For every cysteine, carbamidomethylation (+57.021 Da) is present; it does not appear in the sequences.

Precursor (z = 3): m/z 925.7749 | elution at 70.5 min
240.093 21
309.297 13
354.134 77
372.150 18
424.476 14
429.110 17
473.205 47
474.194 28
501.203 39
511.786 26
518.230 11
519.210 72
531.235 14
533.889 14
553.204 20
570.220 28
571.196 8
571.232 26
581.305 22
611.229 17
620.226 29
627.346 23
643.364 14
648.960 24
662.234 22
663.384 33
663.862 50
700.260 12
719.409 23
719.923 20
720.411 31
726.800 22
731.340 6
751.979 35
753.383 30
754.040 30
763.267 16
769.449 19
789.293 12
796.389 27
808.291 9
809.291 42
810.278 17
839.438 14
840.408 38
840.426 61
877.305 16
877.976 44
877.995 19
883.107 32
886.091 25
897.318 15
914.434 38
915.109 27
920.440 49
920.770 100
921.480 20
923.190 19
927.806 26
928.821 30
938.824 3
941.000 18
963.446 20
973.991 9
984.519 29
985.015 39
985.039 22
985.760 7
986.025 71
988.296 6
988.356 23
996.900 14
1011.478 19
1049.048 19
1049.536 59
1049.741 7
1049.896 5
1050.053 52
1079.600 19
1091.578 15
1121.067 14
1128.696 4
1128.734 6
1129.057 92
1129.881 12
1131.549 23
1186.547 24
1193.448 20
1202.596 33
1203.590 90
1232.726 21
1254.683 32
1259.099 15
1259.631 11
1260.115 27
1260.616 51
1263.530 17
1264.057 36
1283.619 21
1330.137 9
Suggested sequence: EQNFCESQESVIALCTHLQQLIK
Assignment confidence: 90%
PTMs: only the fixed ones
Formula: C118H191N33O40S2
Precursor error: -12.2 ppm
Explained intensity: 21%
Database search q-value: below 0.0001
Neutral mass: 2774.303 Da
Order taken from the database: E1-Q2, Q8-V11, I12-A13, L14-K23
Peak assignments: 240.093 b2-H2O; 354.134 b3-H2O; 372.150 b3; 501.203 b4-H2O; 519.210 b4; 627.346 y10++; 662.234 b5-NH3; 719.409 y12++; 808.291 b6; 877.305 b7-H2O; 941.000 y16++; 984.519 y17++; 985.015 y17++ M+1; 1049.048 y18++; 1129.057 y19++; 1202.596 y20++; 1259.631 y21++

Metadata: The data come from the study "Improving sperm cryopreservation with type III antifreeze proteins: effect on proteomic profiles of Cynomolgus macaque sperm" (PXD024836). Sample details: organism: Macaca fascicularis; material: sperm. Enzyme: trypsin. Instrument | timsTOF Pro.